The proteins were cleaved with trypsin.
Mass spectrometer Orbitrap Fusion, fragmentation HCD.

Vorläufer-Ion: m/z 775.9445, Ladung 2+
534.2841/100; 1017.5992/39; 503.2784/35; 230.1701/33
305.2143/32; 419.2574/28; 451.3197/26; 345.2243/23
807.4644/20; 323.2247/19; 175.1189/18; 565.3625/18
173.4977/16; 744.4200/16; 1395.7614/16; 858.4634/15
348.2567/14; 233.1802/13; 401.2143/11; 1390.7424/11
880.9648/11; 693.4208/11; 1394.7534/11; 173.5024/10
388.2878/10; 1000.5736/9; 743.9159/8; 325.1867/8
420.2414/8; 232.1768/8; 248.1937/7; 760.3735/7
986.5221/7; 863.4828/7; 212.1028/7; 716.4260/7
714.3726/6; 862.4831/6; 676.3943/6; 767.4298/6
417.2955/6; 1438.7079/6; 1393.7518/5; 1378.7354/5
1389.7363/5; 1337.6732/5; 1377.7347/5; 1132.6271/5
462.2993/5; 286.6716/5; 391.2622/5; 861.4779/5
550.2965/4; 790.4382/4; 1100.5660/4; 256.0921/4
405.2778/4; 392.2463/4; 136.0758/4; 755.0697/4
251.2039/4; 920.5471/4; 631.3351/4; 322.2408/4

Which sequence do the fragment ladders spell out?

Precursor (2+) at m/z 775.9445: neutral mass 1549.874 Da.

Stepping through the y ions from the C-terminus, beginning from water plus a proton (19.018):
y1 451.3197: +432.3019 = K(+304.21)
y2 565.3625: +114.0428 = N
y3 693.4208: +128.0583 = Q
y4 807.4644: +114.0436 = N
y5 920.5471: +113.0827 = L/I
y6 1017.5992: +97.0521 = P
y7 1132.6271: +115.0279 = D
Step from the last y ion to MH+: 418.25 = N with the terminal +304.21

Take a proton (1.007) as the start and read the b series from the N-terminus:
b1 419.2574: +418.2501 = N with the terminal +304.21
b2 534.2841: +115.0267 = D
b3 631.3351: +97.0510 = P
b4 744.4200: +113.0849 = L/I
b5 858.4634: +114.0434 = N
b6 986.5221: +128.0587 = Q
b7 1100.5660: +114.0439 = N
From the final b ion to the full peptide (MH+, water subtracted): 432.31 = K(+304.21)

Sequence matched: (tmtpro)-NDPLNQNK(tmtpro) (theoretical mass 1549.871 Da). The ladders do not distinguish L from I.

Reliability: 99%
Assignments: 534.2841 -> b2 | 1017.5992 -> y6 | 305.2143 -> tag ion | 419.2574 -> b1 | 451.3197 -> y1 | 807.4644 -> y4 | 565.3625 -> y2 | 744.4200 -> b4 | 858.4634 -> b5 | 693.4208 -> y3 | 1000.5736 -> y6-NH3 | 325.1867 -> int(PLN) | 986.5221 -> b6 | 716.4260 -> a4 | 676.3943 -> y3-NH3 | 767.4298 -> prec-NH3++ | 1132.6271 -> y7 | 391.2622 -> a1 | 790.4382 -> y4-NH3 | 1100.5660 -> b7 | 920.5471 -> y5 | 631.3351 -> b3